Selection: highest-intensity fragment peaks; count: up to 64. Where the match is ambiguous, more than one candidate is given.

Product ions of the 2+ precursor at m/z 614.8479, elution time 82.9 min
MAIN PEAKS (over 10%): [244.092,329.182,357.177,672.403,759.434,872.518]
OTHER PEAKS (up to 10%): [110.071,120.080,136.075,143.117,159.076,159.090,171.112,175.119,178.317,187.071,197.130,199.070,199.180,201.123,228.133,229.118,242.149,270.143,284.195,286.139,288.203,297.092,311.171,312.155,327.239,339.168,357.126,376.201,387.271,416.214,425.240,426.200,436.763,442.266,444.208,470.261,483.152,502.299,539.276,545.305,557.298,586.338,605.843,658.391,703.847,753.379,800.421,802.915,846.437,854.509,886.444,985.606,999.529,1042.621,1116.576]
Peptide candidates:
1. DAGLISGLN(deam)VLR (confidence 0.99)
Molecular formula: C53H93N15O18
Explained intensity: 88%
Backbone bonds with an ion: 9 of 11
Neutral mass: 1227.681 Da
Fragment annotation:
m/z 143.117: internal GL-CO
m/z 159.076: a2
m/z 171.112: internal GL
m/z 175.119: y1
m/z 187.071: b2
m/z 201.123: internal IS
m/z 229.118: internal LN(deam)
m/z 242.149: internal AGL
m/z 244.092: b3
m/z 284.195: internal GLI
m/z 286.139: internal GLN(deam)
m/z 288.203: y2
m/z 329.182: a4
m/z 339.168: b4-H2O
m/z 357.177: b4
m/z 387.271: y3
m/z 436.763: y8 2+
m/z 442.266: a5
m/z 470.261: b5
m/z 502.299: y4
m/z 539.276: b6-H2O
m/z 557.298: b6
m/z 605.843: parent-H2O 2+
m/z 672.403: y6
m/z 759.434: y7
m/z 854.509: y8-H2O
m/z 872.518: y8
m/z 985.606: y9
m/z 1042.621: y10

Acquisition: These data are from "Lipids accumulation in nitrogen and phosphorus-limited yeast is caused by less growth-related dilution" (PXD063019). Organisms in this study: Yarrowia lipolytica and Rhodotorula toruloides. The sample: strain: IFO0880; material: cells; method: label-free data-dependent acquisition, Orbitrap Fusion Lumos. The sample was digested using trypsin. The spectra were recorded with HCD fragmentation.